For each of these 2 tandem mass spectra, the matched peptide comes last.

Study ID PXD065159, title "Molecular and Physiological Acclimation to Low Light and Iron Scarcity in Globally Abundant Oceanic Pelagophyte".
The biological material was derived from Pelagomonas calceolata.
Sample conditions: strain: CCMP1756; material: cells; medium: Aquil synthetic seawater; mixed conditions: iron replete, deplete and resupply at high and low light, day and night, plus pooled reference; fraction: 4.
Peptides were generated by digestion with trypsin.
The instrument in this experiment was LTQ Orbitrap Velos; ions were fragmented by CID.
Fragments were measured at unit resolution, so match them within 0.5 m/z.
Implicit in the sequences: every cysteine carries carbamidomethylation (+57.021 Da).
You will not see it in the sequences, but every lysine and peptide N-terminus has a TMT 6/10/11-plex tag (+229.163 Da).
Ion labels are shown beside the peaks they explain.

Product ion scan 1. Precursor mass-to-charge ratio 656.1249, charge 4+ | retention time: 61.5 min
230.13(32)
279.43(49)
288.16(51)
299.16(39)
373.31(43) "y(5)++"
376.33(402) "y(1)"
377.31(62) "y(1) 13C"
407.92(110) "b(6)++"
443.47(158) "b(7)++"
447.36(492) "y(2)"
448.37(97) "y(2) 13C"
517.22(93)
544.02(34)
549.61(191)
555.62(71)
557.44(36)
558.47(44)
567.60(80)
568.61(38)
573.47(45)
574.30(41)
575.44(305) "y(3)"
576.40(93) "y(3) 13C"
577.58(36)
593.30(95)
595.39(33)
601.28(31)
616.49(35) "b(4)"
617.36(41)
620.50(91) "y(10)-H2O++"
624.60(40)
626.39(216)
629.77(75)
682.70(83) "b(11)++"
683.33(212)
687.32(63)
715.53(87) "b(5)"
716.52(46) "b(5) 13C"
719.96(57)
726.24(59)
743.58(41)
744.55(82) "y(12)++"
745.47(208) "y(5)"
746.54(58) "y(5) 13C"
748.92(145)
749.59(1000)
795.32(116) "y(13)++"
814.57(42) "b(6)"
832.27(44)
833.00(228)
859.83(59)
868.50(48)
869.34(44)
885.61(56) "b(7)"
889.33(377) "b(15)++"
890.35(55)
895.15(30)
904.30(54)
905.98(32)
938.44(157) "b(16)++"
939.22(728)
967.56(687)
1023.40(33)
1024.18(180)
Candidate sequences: {"TTPSVVAFTDDGSRLVGLQAK picked at isotope +1": "almost certain, 99%"}
Matched intensity: 38% | Protein: Chaperone DnaK (PECAL_4P13820, A0A8J2SSY5) | Stretches of unproven order: T1-S4, G12-L15, G17-L18

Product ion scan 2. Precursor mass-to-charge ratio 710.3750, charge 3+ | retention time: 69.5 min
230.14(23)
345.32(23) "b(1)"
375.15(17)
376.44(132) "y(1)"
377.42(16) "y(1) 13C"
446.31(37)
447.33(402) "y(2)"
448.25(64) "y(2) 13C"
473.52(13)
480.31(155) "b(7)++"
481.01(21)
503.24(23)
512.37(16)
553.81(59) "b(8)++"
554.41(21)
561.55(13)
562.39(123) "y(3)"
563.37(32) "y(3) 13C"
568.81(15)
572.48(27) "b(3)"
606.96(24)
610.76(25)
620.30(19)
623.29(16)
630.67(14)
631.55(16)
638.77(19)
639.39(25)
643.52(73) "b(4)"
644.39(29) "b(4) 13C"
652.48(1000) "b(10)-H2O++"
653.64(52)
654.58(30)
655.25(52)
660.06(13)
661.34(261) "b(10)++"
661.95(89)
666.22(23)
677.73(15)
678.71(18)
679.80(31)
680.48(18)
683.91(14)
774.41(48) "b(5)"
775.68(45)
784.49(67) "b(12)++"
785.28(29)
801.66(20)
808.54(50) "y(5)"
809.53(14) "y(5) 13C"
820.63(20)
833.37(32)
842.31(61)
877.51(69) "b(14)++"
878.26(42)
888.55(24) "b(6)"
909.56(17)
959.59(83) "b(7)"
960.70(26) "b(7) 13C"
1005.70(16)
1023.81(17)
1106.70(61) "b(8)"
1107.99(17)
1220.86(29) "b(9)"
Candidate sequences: {"N[Deamidated]QVAMNAFNTVFDAK": "highly likely, 95%", "NQ[Deamidated]VAMNAFNTVFDAK": "less likely, 5%"}
These differ only in where the modification sits.
Matched intensity: 74% | Stretches of unproven order: Q2-V3, V11-F12